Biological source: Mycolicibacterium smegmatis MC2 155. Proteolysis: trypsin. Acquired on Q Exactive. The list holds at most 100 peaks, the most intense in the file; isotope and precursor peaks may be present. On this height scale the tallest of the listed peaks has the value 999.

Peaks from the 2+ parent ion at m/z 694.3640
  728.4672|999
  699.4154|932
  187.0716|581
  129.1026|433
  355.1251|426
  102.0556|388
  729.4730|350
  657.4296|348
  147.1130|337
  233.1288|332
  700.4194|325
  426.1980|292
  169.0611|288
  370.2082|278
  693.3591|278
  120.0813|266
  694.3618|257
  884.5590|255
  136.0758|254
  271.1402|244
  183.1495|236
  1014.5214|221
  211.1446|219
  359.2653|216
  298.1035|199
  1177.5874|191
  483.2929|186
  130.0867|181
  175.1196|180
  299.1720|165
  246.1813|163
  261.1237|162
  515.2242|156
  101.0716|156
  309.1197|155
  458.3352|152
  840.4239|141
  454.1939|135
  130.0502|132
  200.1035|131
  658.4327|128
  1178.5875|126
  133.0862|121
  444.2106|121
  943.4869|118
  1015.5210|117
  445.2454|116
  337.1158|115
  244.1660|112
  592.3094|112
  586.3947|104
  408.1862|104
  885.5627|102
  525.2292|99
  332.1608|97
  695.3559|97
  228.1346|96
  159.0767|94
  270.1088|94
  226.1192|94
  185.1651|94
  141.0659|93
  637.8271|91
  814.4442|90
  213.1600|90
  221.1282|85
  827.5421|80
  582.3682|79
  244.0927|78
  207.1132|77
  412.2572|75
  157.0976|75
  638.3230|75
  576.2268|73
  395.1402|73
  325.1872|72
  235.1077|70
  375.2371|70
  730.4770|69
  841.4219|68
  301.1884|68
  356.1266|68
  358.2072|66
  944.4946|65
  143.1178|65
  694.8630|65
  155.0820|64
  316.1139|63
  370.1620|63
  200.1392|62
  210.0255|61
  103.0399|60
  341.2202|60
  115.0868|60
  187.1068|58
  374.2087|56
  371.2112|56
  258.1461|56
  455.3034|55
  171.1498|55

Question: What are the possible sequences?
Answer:
- LPYAEDPQVTVR - 99%

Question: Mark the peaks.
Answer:
* 101.0716 = imm Q
* 102.0556 = imm E
* 136.0758 = imm Y
* 175.1196 = y1
* 183.1495 = a2
* 211.1446 = b2
* 358.2072 = y3-NH3
* 374.2087 = b3
* 375.2371 = y3
* 445.2454 = b4
* 637.8271 = y11++
* 638.3230 = y11++ iso1
* 694.3618 = precursor++
* 694.8630 = precursor++ iso1
* 699.4154 = y6
* 700.4194 = y6 iso1
* 814.4442 = y7
* 943.4869 = y8
* 944.4946 = y8 iso1
* 1014.5214 = y9
* 1015.5210 = y9 iso1
* 1177.5874 = y10
* 1178.5875 = y10 iso1